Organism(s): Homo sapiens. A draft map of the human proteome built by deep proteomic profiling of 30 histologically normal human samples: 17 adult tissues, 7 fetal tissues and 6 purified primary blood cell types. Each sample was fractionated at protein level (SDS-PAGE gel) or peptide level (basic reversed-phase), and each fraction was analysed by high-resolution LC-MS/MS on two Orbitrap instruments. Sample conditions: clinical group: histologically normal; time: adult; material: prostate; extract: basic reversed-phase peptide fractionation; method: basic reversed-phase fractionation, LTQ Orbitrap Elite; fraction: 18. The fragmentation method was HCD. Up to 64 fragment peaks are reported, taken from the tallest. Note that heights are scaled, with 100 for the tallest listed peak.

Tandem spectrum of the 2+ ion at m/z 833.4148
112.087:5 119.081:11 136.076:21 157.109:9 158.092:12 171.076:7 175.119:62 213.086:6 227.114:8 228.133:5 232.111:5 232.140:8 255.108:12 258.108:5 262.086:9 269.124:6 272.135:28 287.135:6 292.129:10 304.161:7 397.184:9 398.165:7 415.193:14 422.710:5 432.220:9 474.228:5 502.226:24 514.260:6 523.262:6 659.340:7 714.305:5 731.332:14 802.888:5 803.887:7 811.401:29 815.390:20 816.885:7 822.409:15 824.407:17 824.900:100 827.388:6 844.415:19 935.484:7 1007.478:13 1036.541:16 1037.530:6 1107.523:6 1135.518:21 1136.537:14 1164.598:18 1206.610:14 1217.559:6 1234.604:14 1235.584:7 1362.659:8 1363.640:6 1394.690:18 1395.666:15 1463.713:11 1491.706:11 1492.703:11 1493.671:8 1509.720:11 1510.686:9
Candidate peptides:
* RDTEQTLYQVQER (prob. 0.99)
Error: +1.9 ppm; Explained intensity: 70%; Protein match: Laminin subunit beta-2 (LAMB2, P55268); Measured neutral mass: 1664.815 Da; Residues whose order the peaks leave open: T3-E4, Q9-V10
Peak assignments:
112.087 5 imm. R-NH3
119.081 11 ?
136.076 21 imm. Y
157.109 9 y1-H2O
158.092 12 y1-NH3
171.076 7 ?
175.119 62 y1
213.086 6 ?
227.114 8 ?
228.133 5 internal QV
232.111 5 ?
232.140 8 ?
255.108 12 b2-NH3
258.108 5 internal EQ
262.086 9 ?
269.124 6 ?
272.135 28 b2
287.135 6 y2-NH3
292.129 10 internal YQ
304.161 7 y2
397.184 9 ?
398.165 7 ?
415.193 14 y3-NH3
422.710 5 b7 2+
432.220 9 y3
474.228 5 a4
502.226 24 b4
514.260 6 y4-NH3
523.262 6 ?
659.340 7 y5
714.305 5 b6-NH3
731.332 14 b6
802.888 5 ?
803.887 7 ?
811.401 29 ?
815.390 20 ?
816.885 7 ?
822.409 15 y6
824.407 17 precursor-H2O 2+
824.900 100 precursor-NH3 2+
827.388 6 b7-NH3
844.415 19 b7
935.484 7 ?
1007.478 13 b8
1036.541 16 y8
1037.530 6 ?
1107.523 6 ?
1135.518 21 ?
1136.537 14 ?
1164.598 18 y9
1206.610 14 a10
1217.559 6 ?
1234.604 14 b10
1235.584 7 ?
1362.659 8 b11
1363.640 6 ?
1394.690 18 y11
1395.666 15 ?
1463.713 11 a12
1491.706 11 b12
1492.703 11 b12 isotope
1493.671 8 ?
1509.720 11 y12
1510.686 9 ?